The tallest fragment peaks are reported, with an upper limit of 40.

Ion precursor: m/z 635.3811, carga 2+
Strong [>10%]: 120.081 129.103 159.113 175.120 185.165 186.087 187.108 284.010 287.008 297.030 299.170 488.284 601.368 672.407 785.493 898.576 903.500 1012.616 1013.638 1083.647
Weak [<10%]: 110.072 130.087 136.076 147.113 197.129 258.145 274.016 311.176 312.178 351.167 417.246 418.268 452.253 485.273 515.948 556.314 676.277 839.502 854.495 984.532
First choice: SVANLLAIAIER
ID confidence: almost certain, 99%
Other possibilities: none in contention
Error: +1.9 ppm
Share of listed intensity explained: 64%
Bond coverage: 9 of 11
Protein: Lysophosphatidic acid receptor 1 (LPAR1, Q92633)
Species: Homo sapiens
Observed mass: 1268.748 Da
Order not fixed by the main ion series: S1-V2, I10-E11
Ion assignments:
m/z 159.113: a2
m/z 175.120: y1
m/z 186.087: internal-AN
m/z 187.108: b2
m/z 258.145: b3
m/z 299.170: internal-ANL
m/z 417.246: y3
m/z 485.273: b5
m/z 488.284: y4
m/z 601.368: y5
m/z 672.407: y6
m/z 785.493: y7
m/z 898.576: y8
m/z 1012.616: y9
m/z 1083.647: y10

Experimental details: Sample origin: Homo sapiens. Fragmented by HCD.